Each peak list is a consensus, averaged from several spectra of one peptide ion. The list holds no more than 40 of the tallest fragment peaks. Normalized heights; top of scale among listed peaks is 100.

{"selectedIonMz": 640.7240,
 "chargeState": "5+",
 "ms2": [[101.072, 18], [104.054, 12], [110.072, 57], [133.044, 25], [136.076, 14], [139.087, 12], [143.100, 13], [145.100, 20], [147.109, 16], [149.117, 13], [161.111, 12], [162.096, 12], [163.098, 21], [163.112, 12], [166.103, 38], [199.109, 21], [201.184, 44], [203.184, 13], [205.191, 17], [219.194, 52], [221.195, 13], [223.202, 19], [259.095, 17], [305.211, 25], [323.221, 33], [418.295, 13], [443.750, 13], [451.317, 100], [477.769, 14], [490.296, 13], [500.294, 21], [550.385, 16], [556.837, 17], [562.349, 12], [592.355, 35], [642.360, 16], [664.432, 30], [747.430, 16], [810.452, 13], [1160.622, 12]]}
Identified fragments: 451.317 (y1), 810.452 (y4), 418.295 (b1), 443.750 (b5++), 500.294 (b6++), 556.837 (b7++), 592.355 (b8++), 562.349 (y2-NH3), 664.432 (a3), 101.072 (imm(Q)), 104.054 (imm(M)), 110.072 (imm(H)), 133.044 (imm(C(cam))), 305.211 (whole tag)
Leading candidate: (+304.21)-IHHHGLLAMTDC(+57.02)STPEDGLAC(+57.02)QK(+304.21) 90%
Modified residues: an iTRAQ 8-plex tag on the N-terminus, carbamidomethylation on C12, carbamidomethylation on C21 and an iTRAQ 8-plex tag on K23
Molecular formula: C121[13C]14H219N39[15N]2O42S3
Theoretical neutral mass: 3198.5834 Da
Backbone bonds with an ion: 7 of 22
Protein: Putative N-acetylmannosamine-6-phosphate 2-epimerase (nanE, P0A761)
Location: 122-144
Species: Escherichia coli
Stretches of unproven order: H2-G5, M9-L19, A20-Q22

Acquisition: This one is from Escherichia coli. Fragmentation was carried out by HCD.